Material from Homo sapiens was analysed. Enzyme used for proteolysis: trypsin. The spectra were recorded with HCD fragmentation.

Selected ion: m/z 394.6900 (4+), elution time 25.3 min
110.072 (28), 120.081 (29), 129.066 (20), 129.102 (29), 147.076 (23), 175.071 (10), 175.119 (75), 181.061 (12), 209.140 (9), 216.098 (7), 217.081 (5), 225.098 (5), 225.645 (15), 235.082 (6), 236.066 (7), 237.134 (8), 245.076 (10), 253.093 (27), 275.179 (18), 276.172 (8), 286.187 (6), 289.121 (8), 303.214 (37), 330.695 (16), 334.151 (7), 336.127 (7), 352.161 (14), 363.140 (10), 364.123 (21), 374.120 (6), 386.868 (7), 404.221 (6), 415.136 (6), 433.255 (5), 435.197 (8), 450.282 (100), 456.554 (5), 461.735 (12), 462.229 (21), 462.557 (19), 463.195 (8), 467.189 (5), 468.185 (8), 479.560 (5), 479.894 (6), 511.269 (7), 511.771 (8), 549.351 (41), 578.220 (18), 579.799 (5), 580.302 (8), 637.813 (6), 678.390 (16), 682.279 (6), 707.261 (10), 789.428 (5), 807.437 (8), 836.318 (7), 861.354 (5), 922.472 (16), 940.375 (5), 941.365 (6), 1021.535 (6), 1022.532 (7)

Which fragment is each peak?
mz,ion
110.072,H immonium
120.081,F immonium
147.076,a2+
175.071,b2+
175.119,y1+
209.140,int(HV-CO)
216.098,int(SQ)
217.081,int(DE-CO)
225.098,int(DH-CO)
225.645,y3++
237.134,int(HV)
245.076,int(DE)
253.093,int(DH)
275.179,y4++
276.172,int(FK)
286.187,y2-NH3+
303.214,y2+
330.695,y5-H2O++
352.161,int(DHV)
374.120,int(DEE)
386.868,y9+++
404.221,y6++
433.255,y3-NH3+
450.282,y3+
461.735,y7++
467.189,int(DHVD)
468.185,int(SQDH)
511.269,y8++
511.771,y8++ 13C
549.351,y4+
579.799,y9++
678.390,y5+
789.428,y6-H2O+
807.437,y6+
1021.535,y8+
1022.532,y8+ 13C

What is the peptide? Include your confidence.
SSQDHVDEEVFKR (99%)

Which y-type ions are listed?
y1, y2, y3, y4, y5, y6, y7, y8 and y9.

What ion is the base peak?
m/z 450.282 is labelled y3+, which refers to the last 3 residues (FKR), charge 1+.

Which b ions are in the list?
b2.

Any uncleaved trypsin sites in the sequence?
Yes; the enzyme missed 1, after K12.